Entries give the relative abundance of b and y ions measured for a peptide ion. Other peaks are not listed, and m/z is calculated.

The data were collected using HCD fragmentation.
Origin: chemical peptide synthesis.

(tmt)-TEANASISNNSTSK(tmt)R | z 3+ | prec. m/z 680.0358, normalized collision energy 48
(175.119;61) y1
(266.692;3) y2^2
(310.208;5) y3^2
(331.218;40) b1
(360.732;3) y4^2
(404.248;5) y5^2
(460.260;82) b2
(461.269;18) y6^2
(518.291;2) y7^2
(531.298;57) b3
(532.377;4) y2
(561.807;6) y8^2
(618.349;6) y9^2
(619.409;5) y3
(645.341;100) b4
(661.865;3) y10^2
(697.383;2) y11^2
(716.378;49) b5
(720.457;7) y4
(789.924;3) y13^2
(803.410;42) b6
(807.489;7) y5
(854.445;2) y14^2
(916.494;5) b7
(921.531;4) y6
(1003.526;3) b8
(1035.574;5) y7
(1117.569;3) b9
(1122.606;14) y8
(1235.691;5) y9
(1322.723;5) y10
(1393.760;4) y11

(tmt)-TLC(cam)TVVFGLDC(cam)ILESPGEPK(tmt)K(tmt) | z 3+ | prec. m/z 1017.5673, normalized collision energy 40
(331.218;16) b1
(376.276;31) y1
(415.797;22) y3^2
(444.302;16) b2
(480.318;2) y4^2
(508.829;3) y5^2
(557.355;31) y6^2
(600.871;16) y7^2
(604.333;22) b3
(665.393;5) y8^2
(705.380;53) b4
(721.935;4) y9^2
(733.534;4) y2
(778.477;1) y10^2
(804.449;96) b5
(830.586;76) y3
(903.517;100) b6
(1016.650;12) y5
(1050.586;32) b7
(1107.607;36) b8
(1113.703;60) y6
(1173.661;2) y17^2
(1200.735;22) y7
(1220.691;8) b9
(1329.778;10) y8
(1335.718;19) b10
(1442.862;7) y9
(1495.749;5) b11
(1555.946;2) y10

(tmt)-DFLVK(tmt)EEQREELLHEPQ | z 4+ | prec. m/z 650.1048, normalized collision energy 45
(147.076;74) y1
(244.129;100) y2
(345.197;30) b1
(492.266;13) b2
(531.342;9) b5^2
(535.312;4) b9^3
(578.326;5) b10^3
(595.863;7) b6^2
(605.350;16) b3
(621.340;28) b11^3
(659.035;14) b12^3
(660.384;11) b7^2
(696.730;4) b13^3
(704.418;7) b4
(724.414;5) b8^2
(742.416;1) b14^3
(785.430;2) b15^3
(802.464;2) b9^2
(866.985;3) b10^2
(931.507;13) b11^2
(988.049;6) b12^2
(1044.591;2) b13^2

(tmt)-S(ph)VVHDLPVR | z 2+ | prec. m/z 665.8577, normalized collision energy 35
(175.119;25) y1
(368.709;2) y6^2
(371.240;15) y3
(397.169;10) b1
(424.199;8) b5^2
(480.741;2) b6^2
(484.324;100) y4
(595.305;5) b3
(599.351;7) y5
(732.364;1) b4
(736.410;9) y6
(835.478;6) y7
(847.391;7) b5
(934.547;6) y8
(960.475;2) b6